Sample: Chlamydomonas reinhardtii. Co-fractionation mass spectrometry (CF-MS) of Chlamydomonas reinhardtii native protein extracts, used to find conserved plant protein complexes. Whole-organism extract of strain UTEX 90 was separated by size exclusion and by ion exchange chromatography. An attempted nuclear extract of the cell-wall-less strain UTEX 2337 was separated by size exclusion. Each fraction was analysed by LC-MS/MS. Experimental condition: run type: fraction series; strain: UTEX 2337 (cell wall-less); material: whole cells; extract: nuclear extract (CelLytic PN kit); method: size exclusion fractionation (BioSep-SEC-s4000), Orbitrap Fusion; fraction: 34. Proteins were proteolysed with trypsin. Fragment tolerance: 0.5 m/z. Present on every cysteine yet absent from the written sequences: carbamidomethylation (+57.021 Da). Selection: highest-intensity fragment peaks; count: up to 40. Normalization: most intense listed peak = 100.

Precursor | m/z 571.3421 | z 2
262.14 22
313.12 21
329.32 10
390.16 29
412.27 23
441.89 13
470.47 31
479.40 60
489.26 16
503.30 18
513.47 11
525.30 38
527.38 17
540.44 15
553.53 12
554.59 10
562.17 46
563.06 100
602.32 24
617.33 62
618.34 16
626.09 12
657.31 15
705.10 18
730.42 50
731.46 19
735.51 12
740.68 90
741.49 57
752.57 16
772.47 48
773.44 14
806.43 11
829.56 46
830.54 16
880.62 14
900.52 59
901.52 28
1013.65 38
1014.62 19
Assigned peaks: [(489.26, "y3 +QWR"), (602.32, "y4 +L"), (772.47, "y6 +GI"), (900.52, "y7 +Q"), (1013.65, "y8 +L"), (540.44, "b5"), (562.17, "prec-H2O(2+)"), (773.44, "y6 M+1"), (901.52, "y7 M+1"), (1014.62, "y8 M+1")]
Hits:
1) KLQGILQWR	high
Chemical formula: C53H88N16O12
Precursor mass error: -6.2 ppm
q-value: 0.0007
Neutral mass: 1140.670 Da
Residues whose order the peaks leave open: G4-I5, Q7-R9